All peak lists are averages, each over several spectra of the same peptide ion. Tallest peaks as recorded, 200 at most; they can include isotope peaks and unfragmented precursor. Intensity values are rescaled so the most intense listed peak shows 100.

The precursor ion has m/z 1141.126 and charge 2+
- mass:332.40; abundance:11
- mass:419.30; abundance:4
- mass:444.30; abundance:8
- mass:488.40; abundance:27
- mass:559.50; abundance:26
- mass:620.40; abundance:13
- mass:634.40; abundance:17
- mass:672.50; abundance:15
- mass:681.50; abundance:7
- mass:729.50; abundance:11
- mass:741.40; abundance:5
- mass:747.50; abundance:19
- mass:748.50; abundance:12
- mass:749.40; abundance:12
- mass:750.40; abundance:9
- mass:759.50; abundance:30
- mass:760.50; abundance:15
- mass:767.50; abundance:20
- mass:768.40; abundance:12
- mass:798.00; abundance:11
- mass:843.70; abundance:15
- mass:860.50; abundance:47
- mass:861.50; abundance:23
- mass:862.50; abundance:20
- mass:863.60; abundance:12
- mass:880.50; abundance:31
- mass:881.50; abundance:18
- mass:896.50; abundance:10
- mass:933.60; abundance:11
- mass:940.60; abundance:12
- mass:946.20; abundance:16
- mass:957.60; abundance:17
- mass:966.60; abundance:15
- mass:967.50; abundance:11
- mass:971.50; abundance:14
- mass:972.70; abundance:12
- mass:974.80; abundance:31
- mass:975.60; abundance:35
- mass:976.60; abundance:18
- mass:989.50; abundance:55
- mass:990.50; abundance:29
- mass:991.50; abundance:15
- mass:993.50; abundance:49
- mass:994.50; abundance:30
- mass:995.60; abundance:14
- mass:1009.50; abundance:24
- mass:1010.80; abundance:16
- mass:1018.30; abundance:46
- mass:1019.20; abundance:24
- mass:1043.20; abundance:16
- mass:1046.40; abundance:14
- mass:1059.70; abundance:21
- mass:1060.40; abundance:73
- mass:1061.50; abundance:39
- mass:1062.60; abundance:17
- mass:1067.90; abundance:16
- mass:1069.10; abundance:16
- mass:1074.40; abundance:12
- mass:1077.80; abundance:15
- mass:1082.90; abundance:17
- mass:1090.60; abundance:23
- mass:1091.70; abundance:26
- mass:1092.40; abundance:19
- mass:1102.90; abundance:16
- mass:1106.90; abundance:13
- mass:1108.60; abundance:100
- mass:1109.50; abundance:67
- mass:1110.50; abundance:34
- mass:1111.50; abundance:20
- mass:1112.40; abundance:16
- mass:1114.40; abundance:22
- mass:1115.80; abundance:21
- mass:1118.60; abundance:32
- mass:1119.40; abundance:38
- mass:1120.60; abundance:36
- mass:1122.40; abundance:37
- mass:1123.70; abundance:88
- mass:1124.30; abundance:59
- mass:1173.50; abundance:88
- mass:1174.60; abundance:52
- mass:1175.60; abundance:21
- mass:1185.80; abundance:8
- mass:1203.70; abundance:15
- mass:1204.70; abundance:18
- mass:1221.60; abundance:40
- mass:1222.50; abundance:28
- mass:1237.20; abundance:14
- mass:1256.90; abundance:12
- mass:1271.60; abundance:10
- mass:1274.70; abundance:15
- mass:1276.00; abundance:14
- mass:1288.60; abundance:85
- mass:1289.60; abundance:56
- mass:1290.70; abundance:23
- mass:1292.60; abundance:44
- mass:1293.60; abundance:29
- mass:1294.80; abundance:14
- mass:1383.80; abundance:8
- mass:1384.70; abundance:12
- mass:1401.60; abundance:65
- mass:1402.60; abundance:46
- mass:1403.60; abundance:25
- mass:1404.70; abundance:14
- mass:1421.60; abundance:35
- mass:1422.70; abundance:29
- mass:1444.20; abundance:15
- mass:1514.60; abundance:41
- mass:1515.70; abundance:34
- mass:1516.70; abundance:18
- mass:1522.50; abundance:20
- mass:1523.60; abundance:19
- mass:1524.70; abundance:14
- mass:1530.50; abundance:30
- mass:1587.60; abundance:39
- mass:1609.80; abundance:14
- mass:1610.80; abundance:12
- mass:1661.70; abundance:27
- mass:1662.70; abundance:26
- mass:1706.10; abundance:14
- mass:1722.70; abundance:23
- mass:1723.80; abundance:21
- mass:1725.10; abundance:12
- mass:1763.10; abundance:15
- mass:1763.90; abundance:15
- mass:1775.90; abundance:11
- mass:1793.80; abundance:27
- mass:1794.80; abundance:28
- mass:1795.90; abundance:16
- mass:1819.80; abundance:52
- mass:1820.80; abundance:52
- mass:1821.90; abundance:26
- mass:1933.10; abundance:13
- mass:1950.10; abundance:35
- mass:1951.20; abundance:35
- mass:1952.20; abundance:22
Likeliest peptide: VFSKGTFLLDLAETSLAGVANK, high
PTMs: none
Molecular formula: C104H169N25O32
From protein: Band 3 anion transport protein (Slc4a1, P23562)
Protein's organism: Rattus norvegicus
Stretches of unproven order: V1-F2, G5-T6, G18-V19, A20-K22
Fragment assignments:
b4-H2O: 444.30
b6: 620.40
y7: 672.50
y8-H2O: 741.40
y8: 759.50
y8 iso1: 760.50
b7: 767.50
b7 iso1: 768.40
y9: 860.50
y9 iso1: 861.50
b8: 880.50
b8 iso1: 881.50
y10-H2O: 971.50
y19^2: 974.80
b19^2 or b9-H2O: 975.60
y10: 989.50
y10 iso1: 990.50
b9: 993.50
b9 iso1: 994.50
y20^2: 1018.30
y11: 1060.40
y11 iso1: 1061.50
b10-H2O: 1090.60
y21^2 or b10-NH3: 1091.70
b10: 1108.60
b10 iso1: 1109.50
y12: 1173.50
y12 iso1: 1174.60
b11: 1221.60
b11 iso1: 1222.50
b12-H2O: 1274.70
y13: 1288.60
y13 iso1: 1289.60
b12: 1292.60
b12 iso1: 1293.60
y14-H2O: 1383.80
y14: 1401.60
y14 iso1: 1402.60
b13: 1421.60
b13 iso1: 1422.70
y15: 1514.60
y15 iso1: 1515.70
b15: 1609.80
b15 iso1: 1610.80
y16: 1661.70
y16 iso1: 1662.70
b16: 1722.70
b16 iso1: 1723.80
b17-H2O: 1775.90
b17: 1793.80
b17 iso1: 1794.80
y18: 1819.80
y18 iso1: 1820.80
b19: 1950.10
b19 iso1: 1951.20

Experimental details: Taxonomy: Rattus norvegicus. Which fragmentation method? CID. Fragment m/z values are accurate only to about 0.5.